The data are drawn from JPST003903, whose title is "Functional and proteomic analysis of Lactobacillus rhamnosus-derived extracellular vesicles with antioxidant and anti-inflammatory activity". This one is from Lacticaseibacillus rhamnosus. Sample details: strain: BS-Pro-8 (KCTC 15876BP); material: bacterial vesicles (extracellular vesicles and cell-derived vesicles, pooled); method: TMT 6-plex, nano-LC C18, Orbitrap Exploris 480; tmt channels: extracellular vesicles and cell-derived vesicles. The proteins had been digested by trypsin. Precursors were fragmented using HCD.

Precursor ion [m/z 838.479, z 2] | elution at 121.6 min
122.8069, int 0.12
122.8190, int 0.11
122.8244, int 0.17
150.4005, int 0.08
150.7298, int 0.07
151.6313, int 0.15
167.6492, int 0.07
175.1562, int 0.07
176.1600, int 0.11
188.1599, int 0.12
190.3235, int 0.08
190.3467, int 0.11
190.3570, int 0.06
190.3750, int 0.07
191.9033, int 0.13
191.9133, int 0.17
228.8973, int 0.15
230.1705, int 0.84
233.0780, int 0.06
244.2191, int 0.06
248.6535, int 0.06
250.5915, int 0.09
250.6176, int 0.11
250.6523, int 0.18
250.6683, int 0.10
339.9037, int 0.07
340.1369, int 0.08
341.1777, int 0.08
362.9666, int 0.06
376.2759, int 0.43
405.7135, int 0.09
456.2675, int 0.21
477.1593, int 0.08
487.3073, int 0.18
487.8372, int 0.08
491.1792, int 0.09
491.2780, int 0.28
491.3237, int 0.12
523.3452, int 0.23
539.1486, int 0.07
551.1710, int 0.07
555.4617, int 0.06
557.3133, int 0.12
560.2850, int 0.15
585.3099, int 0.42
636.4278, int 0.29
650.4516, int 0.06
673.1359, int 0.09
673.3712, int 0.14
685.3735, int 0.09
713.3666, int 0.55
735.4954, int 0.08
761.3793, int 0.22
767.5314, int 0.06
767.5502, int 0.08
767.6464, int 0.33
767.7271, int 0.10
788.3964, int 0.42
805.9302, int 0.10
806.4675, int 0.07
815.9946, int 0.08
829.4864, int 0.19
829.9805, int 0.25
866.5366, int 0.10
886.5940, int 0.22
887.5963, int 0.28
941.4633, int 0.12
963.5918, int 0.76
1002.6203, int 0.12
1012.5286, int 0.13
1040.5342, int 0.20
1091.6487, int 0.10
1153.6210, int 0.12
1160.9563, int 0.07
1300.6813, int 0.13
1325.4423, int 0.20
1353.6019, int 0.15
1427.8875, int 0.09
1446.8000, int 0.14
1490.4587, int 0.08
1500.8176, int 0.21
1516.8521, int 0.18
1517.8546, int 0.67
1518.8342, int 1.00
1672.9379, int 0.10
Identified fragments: y_1 +K(+229.16) (376.2759) | y_2 +F (523.3452) | y_3 +L (636.4278) | y_4 +V (735.4954) | y_5 +M (866.5366) | y_6 +P (963.5918) | y_7 +Q (1091.6487) | b_2 +(+229.16)-PE (456.2675) | b_3 +E (585.3099) | b_4 +Q (713.3666) | b_6 +PM (941.4633) | b_7 +V (1040.5342) | b_8 +L (1153.6210) | b_9 +F (1300.6813) | a_3 (557.3133) | a_4 (685.3735) | a_7 (1012.5286) | tag ion (230.1705)
Proposed peptide: (+229.16)-PEEQPMVLFK(+229.16)
Conf.: 0.99
PTMs: a TMT 6/10/11-plex tag on the N-terminus and a TMT 6/10/11-plex tag on K10; Molecular formula: C72[13C]8H128N14[15N]2O20S; Calculated monoisotopic mass: 1674.9421 Da; Bonds covered: 8 of 9; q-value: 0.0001; Precursor neutral mass: 1674.943 Da; Order not fixed by the main ion series: P1-E2